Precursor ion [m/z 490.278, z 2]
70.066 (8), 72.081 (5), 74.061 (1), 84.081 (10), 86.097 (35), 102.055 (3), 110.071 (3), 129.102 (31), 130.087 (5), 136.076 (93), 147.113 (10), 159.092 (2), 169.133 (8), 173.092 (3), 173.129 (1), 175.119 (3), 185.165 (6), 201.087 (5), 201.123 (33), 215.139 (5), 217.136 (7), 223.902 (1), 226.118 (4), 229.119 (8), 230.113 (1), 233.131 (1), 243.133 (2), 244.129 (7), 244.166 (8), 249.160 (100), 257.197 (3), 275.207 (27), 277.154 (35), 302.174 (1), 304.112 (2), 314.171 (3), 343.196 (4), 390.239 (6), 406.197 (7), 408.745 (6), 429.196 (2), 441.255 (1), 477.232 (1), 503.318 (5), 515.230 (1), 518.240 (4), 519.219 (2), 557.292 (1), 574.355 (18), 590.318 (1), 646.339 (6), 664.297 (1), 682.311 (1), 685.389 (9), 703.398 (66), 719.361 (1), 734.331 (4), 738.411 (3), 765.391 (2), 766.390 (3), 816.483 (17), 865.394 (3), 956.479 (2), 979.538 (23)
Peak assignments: y1 = 147.113, y2 = 275.207, y3 = 390.239, y4 = 503.318, y5 = 574.355, y6 = 703.398, y7 = 816.483, y7^2 = 408.745, b2 = 277.154, b3 = 406.197, b4 = 477.232, b5 = 590.318, y1-H2O = 129.102, y1-NH3 = 130.087, y2-H2O = 257.197, y6-H2O = 685.389, y6-H2O^2 = 343.196, a2 = 249.160, internal EA-CO = 173.092, internal EA = 201.087, internal LD-CO = 201.123, internal LE-CO = 215.139, internal LD = 229.119, internal LE = 243.133, internal DK = 244.129, internal LEA = 314.171, internal EALD = 429.196, imm(K-NH3) = 84.081, imm(L/I) = 86.097, imm(E) = 102.055, imm(Y) = 136.076
Interpretation: YLEALDKK
Probability: 99%
Runners-up: none in contention
PTMs: none; Molecular formula: C45H74N10O14; Calculated monoisotopic mass: 978.5386 Da; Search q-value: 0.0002; Observed mass: 978.541 Da

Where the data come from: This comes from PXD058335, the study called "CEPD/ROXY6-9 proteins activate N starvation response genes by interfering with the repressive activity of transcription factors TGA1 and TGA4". Organism: Arabidopsis thaliana. Proximity labeling (TurboID) was used to identify proteins near the glutaredoxin-like protein ROXY9/CEPD in Arabidopsis roots, to understand how CEPDs activate nitrogen starvation response genes through TGA1/TGA4 transcription factors. Roots from UBQ10:HA2-TurboID-ROXY9 lines (cepd quadruple mutant background) and a UBQ10:HA2-TurboID control line, grown under full-nutrition or full-to-low nitrogen transfer regimes, were biotin-labeled in 4 independent experiments. Experimental condition: strain: Col-0; material: root; treatment: biotin 150 µM, 1 h; extract: streptavidin pull-down of biotinylated proteins. enzyme=trypsin. Instrument for these spectra: Q Exactive HF. These are deconvoluted peaks, so an ion of higher charge, the precursor included, can appear at its 1+ m/z.